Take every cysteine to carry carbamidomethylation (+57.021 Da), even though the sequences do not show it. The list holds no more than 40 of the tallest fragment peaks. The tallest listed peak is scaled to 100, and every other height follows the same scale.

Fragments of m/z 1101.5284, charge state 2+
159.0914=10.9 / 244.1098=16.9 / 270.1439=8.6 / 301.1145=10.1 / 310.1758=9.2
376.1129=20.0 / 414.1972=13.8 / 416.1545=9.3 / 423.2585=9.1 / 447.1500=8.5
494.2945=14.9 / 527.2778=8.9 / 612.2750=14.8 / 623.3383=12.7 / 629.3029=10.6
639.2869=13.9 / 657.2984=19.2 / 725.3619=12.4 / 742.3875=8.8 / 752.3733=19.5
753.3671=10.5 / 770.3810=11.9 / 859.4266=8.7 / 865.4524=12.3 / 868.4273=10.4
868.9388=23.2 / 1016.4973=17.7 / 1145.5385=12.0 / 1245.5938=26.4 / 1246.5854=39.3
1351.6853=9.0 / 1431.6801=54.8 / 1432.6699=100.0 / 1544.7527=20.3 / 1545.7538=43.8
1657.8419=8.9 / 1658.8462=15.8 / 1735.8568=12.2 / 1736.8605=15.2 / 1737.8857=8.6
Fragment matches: y2 +YK = 310.18, y3 +L = 423.26, y4 +A = 494.29, y5 +E = 623.34, y6 +E = 752.37, y8 +TY = 1016.50, y9 +Q(deam) = 1145.54, y10 +T = 1246.59, y11 +W = 1432.67, y12 +I = 1545.75, y13 +L = 1658.85, b2 +GW = 244.11, b4 +GD = 416.15, b6 +QL = 657.30, b7 +I = 770.38, b6-18 = 639.29, b7-17 = 753.37, a6 = 629.30, a7 = 742.39, internal GDQ = 301.11, internal GDQL = 414.20, imm. W = 159.09
Peptide call: GWGDQLIWTQ(deam)TYEEALYK - 0.85 or GWGDQLIWTQTYEEALYK with an M+1 precursor - 0.15
Deamidation and a 13C precursor both add about 1 Da.
Calculated monoisotopic mass: 2201.0317 Da
Precursor error: +4.8 ppm
Matched intensity: 60%
Bonds covered: 13 of 17
From protein: Anterior gradient protein 2 homolog (AGR2, O95994)
Position in protein: 47-64
Organism: Homo sapiens
Neutral mass: 2201.042 Da
Order not fixed by the main ion series: G1-W2, G3-D4, T11-Y12, Y17-K18

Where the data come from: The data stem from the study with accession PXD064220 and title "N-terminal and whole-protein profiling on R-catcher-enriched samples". The sample derives from Homo sapiens. The sample: material: cell line lysate, R-catcher-enriched proteins; treatment: R-catcher pull-down (N-terminal arginylation binder); extract: whole-protein tryptic digest, high-pH RPLC fractionated; fraction: high-pH fraction 11. Cleaved with trypsin. The measurements used Q Exactive as the mass spectrometer and HCD for fragmentation.